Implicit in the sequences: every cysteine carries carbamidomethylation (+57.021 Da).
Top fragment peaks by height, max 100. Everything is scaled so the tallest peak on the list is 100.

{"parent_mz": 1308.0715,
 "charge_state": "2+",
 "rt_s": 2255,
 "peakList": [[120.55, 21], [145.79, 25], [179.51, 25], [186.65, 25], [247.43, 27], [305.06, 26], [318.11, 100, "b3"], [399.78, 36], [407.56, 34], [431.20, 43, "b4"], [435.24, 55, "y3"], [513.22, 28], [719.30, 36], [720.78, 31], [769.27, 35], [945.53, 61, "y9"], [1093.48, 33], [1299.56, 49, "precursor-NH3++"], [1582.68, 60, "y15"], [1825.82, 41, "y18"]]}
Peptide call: DAMICAGASGVSSCMGDSGGPLVCKK, uncertain, 60%

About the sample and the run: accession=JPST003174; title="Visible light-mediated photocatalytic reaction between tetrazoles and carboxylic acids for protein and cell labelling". Sample details: material: chymotrypsinogen protein. The digestion used trypsin. Acquired with HCD fragmentation.